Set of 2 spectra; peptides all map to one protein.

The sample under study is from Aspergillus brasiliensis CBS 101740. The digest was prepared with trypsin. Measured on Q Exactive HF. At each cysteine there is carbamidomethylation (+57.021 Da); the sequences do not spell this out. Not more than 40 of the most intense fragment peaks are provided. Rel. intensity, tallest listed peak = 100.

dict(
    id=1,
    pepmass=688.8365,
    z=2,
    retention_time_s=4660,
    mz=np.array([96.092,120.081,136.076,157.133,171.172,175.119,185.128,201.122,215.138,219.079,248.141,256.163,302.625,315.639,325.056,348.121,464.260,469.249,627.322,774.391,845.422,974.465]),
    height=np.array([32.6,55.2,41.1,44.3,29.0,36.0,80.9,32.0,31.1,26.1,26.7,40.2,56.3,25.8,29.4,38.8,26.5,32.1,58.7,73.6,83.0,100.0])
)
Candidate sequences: {"IAAM(+15.99)EAFASFFR": "99%"}
Labelled peaks: 175.119 is y1 +R | 469.249 is y3 +FF | 627.322 is y5 +AS | 774.391 is y6 +F | 845.422 is y7 +A | 974.465 is y8 +E | 185.128 is b2 +IA | 256.163 is b3 +A | 157.133 is a2 | 219.079 is int AM(+15.99) | 348.121 is int AM(+15.99)E | 120.081 is imm(F)

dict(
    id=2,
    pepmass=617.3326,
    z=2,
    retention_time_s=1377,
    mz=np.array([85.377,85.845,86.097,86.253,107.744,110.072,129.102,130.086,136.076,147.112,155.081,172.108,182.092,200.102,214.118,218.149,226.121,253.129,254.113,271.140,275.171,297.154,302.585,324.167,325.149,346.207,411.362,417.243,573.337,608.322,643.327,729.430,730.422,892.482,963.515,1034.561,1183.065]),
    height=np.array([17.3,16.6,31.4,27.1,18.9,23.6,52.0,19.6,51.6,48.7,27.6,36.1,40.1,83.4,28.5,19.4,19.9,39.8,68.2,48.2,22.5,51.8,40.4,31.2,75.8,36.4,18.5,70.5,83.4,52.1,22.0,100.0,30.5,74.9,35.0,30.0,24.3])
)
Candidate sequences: {"QAAAYGVGVAAQK": "99%"}
Labelled peaks: 147.112 is y1 +K | 275.171 is y2 +Q | 346.207 is y3 +A | 417.243 is y4 +A | 573.337 is y6 +GV | 729.430 is y8 +GV | 892.482 is y9 +Y | 963.515 is y10 +A | 1034.561 is y11 +A | 200.102 is b2 +QA | 271.140 is b3 +A | 129.102 is y1-H2O | 130.086 is y1-NH3 | 182.092 is b2-H2O | 253.129 is b3-H2O | 254.113 is b3-NH3 | 324.167 is b4-H2O | 325.149 is b4-NH3 | 643.327 is b7-H2O | 172.108 is a2 | 608.322 is p-H2O^2 | 214.118 is int AAA | 136.076 is imm(Y)

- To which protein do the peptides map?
  Importin N-terminal domain-containing protein (ASPBRDRAFT_56481, A0A1L9UGB0).

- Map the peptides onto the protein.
  IAAMEAFASFFR (197-208), QAAAYGVGVAAQK (927-939).

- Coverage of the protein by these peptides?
  2% of the protein: 25 of 1095 residues.